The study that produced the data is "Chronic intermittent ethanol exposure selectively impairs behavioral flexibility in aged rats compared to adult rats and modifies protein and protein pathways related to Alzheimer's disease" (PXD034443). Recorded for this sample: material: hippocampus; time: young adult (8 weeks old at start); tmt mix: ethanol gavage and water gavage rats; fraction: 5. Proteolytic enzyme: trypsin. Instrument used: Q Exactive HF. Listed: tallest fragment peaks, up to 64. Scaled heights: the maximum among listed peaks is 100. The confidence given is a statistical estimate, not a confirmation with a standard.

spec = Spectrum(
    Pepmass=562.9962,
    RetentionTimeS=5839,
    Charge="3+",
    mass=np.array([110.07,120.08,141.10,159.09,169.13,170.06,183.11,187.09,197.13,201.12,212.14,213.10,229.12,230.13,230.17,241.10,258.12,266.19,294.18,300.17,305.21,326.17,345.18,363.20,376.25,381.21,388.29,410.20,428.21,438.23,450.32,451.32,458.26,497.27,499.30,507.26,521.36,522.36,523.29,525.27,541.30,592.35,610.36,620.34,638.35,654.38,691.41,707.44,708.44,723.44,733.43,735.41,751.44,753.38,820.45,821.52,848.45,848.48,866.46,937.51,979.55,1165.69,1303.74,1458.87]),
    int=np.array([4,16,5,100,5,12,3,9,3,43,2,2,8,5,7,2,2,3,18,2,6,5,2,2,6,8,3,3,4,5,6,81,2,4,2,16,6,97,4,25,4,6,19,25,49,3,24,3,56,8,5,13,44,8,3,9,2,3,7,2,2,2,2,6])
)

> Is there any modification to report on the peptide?
Yes. Mods: a TMTpro tag on K13.

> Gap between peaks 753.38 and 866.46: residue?
gap=113.08; residue=leucine or isoleucine (L/I); residue mass=113.08

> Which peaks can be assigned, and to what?
451.32: y1; 522.36: y2; 708.44: y3; 821.52: y4; 1165.69: y8; 1458.87: y11; 229.12: b2; 326.17: b3; 753.38: b8; 866.46: b9; 979.55: b10; 691.41: y3-NH3; 848.45: b9-H2O; 201.12: a2; 169.13: internal PV-CO; 197.13: internal PV; 230.13: internal WA-CO; 258.12: internal WA; 294.18: internal PPV; 300.17: internal IW; 345.18: internal SGSI; 381.21: internal PPVS; 428.21: internal PVSGS; 438.23: internal PPVSG; 525.27: internal PPVSGS; 541.30: internal PVSGSI; 159.09: Imm-W; 305.21: intact tag

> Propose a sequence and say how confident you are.
DLPPVSGSIIWAK[TMTpro] 0.99

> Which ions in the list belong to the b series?
b2, b3, b8, b9 and b10.

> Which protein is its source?
Cytoplasmic dynein 1 heavy chain 1 (Dync1h1, P38650), residues 638 to 650; it is shared, with other genes numbering 1.